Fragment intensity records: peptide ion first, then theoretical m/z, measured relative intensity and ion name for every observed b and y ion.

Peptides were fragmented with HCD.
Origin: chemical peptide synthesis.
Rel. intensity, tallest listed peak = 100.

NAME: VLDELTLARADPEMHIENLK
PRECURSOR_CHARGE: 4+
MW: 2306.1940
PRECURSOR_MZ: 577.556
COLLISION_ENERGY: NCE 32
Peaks
1. 147.113 (23%) <y_1>
2. 213.160 (30%) <b_2>
3. 260.197 (8%) <y_2>
4. 328.187 (9%) <b_3>
5. 374.240 (10%) <y_3>
6. 377.216 (19%) <y_6 2+>
7. 442.737 (25%) <y_7 2+>
8. 457.229 (5%) <b_4>
9. 503.282 (17%) <y_4>
10. 555.784 (100%) <y_9 2+>
11. 579.970 (12%) <y_15 3+>
12. 616.366 (23%) <y_5>
13. 617.665 (22%) <y_16 3+>
14. 660.679 (12%) <y_17 3+>
15. 683.342 (4%) <b_18 3+>
16. 699.021 (47%) <y_18 3+>
17. 726.867 (6%) <y_12 2+>
18. 736.716 (13%) <y_19 3+>
19. 753.425 (18%) <y_6>
20. 762.385 (9%) <y_13 2+>
21. 818.927 (23%) <y_14 2+>
22. 869.451 (58%) <y_15 2+>
23. 884.466 (10%) <y_7>
24. 925.993 (34%) <y_16 2+>
25. 967.488 (6%) <b_17 2+>
26. 990.515 (10%) <y_17 2+>
27. 1048.028 (12%) <y_18 2+>
28. 1110.561 (16%) <y_9>

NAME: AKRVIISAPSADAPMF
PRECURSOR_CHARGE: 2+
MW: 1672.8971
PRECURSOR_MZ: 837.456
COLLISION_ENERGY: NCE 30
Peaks
1. 166.086 (4%) <y_1>
2. 200.139 (1%) <b_2>
3. 297.127 (19%) <y_2>
4. 356.240 (2%) <b_3>
5. 394.180 (100%) <y_3>
6. 420.277 (1%) <b_8 2+>
7. 455.309 (2%) <b_4>
8. 465.217 (13%) <y_4>
9. 468.803 (2%) <b_9 2+>
10. 512.319 (2%) <b_10 2+>
11. 547.838 (2%) <b_11 2+>
12. 568.393 (7%) <b_5>
13. 605.351 (23%) <b_12 2+>
14. 640.870 (19%) <b_13 2+>
15. 681.477 (13%) <b_6>
16. 689.396 (13%) <b_14 2+>
17. 754.916 (13%) <b_15 2+>
18. 768.509 (6%) <b_7>
19. 835.365 (14%) <y_8>
20. 839.546 (32%) <b_8>
21. 906.403 (1%) <y_9>
22. 936.599 (2%) <b_9>
23. 1023.631 (3%) <b_10>
24. 1094.668 (6%) <b_11>
25. 1209.695 (47%) <b_12>
26. 1280.732 (66%) <b_13>

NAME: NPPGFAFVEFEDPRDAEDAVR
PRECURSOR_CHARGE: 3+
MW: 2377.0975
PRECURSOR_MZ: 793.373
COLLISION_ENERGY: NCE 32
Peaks
1. 175.119 (6%) <y_1>
2. 212.103 (5%) <b_2>
3. 274.187 (1%) <y_2>
4. 309.156 (2%) <b_3>
5. 345.224 (9%) <y_3>
6. 366.177 (1%) <b_4>
7. 460.251 (2%) <y_4>
8. 466.233 (1%) <y_8 2+>
9. 513.246 (1%) <b_5>
10. 514.760 (100%) <y_9 2+>
11. 572.273 (1%) <y_10 2+>
12. 584.283 (1%) <b_6>
13. 589.294 (1%) <y_5>
14. 636.794 (1%) <y_11 2+>
15. 660.331 (3%) <y_6>
16. 710.329 (3%) <y_12 2+>
17. 731.351 (1%) <b_7>
18. 774.850 (3%) <y_13 2+>
19. 775.358 (4%) <y_7>
20. 824.384 (4%) <y_14 2+>
21. 830.420 (1%) <b_8>
22. 897.918 (6%) <y_15 2+>
23. 933.437 (6%) <y_16 2+>
24. 959.462 (1%) <b_9>
25. 1006.971 (2%) <y_17 2+>
26. 1028.512 (10%) <y_9>
27. 1035.482 (6%) <y_18 2+>
28. 1084.008 (17%) <y_19 2+>
29. 1106.531 (1%) <b_10>
30. 1143.539 (1%) <y_10>
31. 1350.600 (1%) <b_12>

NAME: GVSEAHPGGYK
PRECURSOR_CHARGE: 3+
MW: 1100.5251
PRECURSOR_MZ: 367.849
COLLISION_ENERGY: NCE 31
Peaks
1. 147.113 (21%) <y_1>
2. 157.097 (26%) <b_2>
3. 261.140 (6%) <y_5 2+>
4. 329.669 (8%) <y_6 2+>
5. 365.188 (9%) <y_7 2+>
6. 367.198 (13%) <y_3>
7. 424.219 (12%) <y_4>
8. 473.225 (26%) <y_9 2+>
9. 521.272 (100%) <y_5>
10. 658.331 (11%) <y_6>
11. 729.368 (23%) <y_7>

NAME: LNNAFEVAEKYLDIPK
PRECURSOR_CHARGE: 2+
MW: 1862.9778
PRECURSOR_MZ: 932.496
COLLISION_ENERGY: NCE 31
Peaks
1. 147.113 (8%) <y_1>
2. 228.134 (18%) <b_2>
3. 244.166 (100%) <y_2>
4. 342.177 (21%) <b_3>
5. 357.250 (20%) <y_3>
6. 413.214 (17%) <b_4>
7. 472.277 (7%) <y_4>
8. 560.283 (5%) <b_5>
9. 585.361 (4%) <y_5>
10. 652.858 (2%) <y_11 2+>
11. 689.325 (5%) <b_6>
12. 726.393 (7%) <y_12 2+>
13. 748.424 (7%) <y_6>
14. 754.375 (5%) <b_13 2+>
15. 761.911 (5%) <y_13 2+>
16. 788.394 (6%) <b_7>
17. 818.933 (10%) <y_14 2+>
18. 859.431 (4%) <b_8>
19. 859.443 (4%) <b_15 2+>
20. 875.954 (7%) <y_15 2+>
21. 988.473 (3%) <b_9>
22. 1005.562 (6%) <y_8>
23. 1076.599 (18%) <y_9>
24. 1175.667 (14%) <y_10>
25. 1279.632 (5%) <b_11>
26. 1304.710 (15%) <y_11>
27. 1392.716 (1%) <b_12>
28. 1451.778 (14%) <y_12>
29. 1507.743 (12%) <b_13>
30. 1522.815 (3%) <y_13>
31. 1620.827 (5%) <b_14>